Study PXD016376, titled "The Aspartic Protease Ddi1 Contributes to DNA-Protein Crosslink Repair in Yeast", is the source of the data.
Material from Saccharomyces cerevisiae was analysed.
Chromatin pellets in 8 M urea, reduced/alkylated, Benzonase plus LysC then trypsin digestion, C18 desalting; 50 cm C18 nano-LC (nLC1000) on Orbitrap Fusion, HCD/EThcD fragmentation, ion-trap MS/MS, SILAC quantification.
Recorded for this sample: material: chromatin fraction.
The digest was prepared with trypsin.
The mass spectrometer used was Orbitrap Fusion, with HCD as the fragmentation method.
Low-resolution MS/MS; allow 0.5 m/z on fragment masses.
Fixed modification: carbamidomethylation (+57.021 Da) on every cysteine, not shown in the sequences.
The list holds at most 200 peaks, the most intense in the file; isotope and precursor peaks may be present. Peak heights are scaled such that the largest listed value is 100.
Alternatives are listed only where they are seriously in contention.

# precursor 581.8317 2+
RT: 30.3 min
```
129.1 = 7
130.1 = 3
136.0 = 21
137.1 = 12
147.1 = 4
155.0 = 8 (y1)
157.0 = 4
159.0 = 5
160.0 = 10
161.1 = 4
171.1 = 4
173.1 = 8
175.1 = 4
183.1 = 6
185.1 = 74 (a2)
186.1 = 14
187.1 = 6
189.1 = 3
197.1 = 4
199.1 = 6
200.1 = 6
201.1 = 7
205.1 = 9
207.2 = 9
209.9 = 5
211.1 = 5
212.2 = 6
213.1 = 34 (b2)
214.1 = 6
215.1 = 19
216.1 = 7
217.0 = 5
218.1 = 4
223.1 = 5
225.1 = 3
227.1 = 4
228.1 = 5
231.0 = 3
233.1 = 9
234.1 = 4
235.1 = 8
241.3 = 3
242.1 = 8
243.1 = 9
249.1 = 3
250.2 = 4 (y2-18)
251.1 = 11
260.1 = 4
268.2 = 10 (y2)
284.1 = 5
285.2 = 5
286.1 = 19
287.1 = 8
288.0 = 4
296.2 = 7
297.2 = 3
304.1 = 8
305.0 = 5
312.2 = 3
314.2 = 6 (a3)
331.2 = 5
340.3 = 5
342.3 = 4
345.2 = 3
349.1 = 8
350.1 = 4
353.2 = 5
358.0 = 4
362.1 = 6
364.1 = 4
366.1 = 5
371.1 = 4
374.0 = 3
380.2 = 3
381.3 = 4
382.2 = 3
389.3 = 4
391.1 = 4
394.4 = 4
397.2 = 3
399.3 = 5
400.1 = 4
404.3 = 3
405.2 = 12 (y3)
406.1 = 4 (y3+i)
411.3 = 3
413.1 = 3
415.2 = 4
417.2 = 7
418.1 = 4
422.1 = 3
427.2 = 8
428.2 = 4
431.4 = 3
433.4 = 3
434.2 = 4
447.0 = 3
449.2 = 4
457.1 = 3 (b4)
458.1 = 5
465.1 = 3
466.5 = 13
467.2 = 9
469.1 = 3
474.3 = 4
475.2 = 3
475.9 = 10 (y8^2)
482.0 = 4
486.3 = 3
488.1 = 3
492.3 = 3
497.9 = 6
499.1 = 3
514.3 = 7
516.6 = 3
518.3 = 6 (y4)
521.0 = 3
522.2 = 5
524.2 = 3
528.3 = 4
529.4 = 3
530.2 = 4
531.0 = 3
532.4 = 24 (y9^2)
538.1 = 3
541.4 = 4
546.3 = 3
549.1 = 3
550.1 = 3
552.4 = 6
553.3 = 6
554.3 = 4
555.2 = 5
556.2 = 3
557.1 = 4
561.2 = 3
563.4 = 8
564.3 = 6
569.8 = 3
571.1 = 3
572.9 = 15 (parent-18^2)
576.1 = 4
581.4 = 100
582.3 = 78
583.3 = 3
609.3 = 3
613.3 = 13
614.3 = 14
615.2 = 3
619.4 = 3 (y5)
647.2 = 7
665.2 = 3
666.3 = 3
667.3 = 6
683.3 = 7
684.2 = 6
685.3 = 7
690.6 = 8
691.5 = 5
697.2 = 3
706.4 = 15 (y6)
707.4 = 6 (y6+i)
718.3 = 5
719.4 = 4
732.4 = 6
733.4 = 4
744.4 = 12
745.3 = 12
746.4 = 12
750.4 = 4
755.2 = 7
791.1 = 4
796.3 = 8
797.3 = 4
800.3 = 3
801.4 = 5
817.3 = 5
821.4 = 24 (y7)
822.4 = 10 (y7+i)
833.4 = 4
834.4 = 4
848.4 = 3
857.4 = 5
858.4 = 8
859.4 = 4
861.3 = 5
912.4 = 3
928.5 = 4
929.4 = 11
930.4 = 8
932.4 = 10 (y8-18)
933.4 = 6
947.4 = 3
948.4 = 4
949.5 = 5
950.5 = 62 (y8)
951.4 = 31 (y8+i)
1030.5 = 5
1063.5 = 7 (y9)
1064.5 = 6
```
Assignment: VLEDSTIHIK(+8) [confident, 99%]
Chemical formula: C45[13C]6H87N11[15N]2O17; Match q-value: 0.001; Protein: Squalene epoxidase ERG1 (ERG1, P32476); Location: 126-135; Organism: Saccharomyces cerevisiae